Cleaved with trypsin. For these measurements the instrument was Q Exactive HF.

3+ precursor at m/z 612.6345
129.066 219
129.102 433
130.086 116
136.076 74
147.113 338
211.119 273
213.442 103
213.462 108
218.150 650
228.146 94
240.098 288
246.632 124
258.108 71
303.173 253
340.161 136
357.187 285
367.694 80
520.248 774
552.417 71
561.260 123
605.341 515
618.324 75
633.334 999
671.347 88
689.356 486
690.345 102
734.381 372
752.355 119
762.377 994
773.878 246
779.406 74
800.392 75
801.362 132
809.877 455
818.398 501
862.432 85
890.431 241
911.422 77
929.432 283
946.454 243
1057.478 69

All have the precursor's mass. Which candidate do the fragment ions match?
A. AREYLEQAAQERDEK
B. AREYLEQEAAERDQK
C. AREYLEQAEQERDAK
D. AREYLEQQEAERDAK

Choice D (AREYLEQQEAERDAK). The b and y ions that match come to 8 for A, 8 for B, 12 for C and 14 for D.

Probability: 0.99
Fragment matches:
* 147.113 = y1
* 218.150 = y2
* 618.324 = y5
* 689.356 = y6
* 818.398 = y7
* 946.454 = y8
* 228.146 = b2
* 357.187 = b3
* 520.248 = b4
* 633.334 = b5
* 762.377 = b6
* 890.431 = b7
* 752.355 = b12++
* 809.877 = b13++
* 129.102 = y1-H2O
* 130.086 = y1-NH3
* 671.347 = y6-H2O
* 800.392 = y7-H2O
* 801.362 = y7-NH3
* 929.432 = y8-NH3
* 1057.478 = y9-NH3
* 211.119 = b2-NH3
* 340.161 = b3-NH3
* 605.341 = a5
* 734.381 = a6
* 240.098 = EQ-H2O internal
* 258.108 = EQ internal
* 136.076 = immonium Y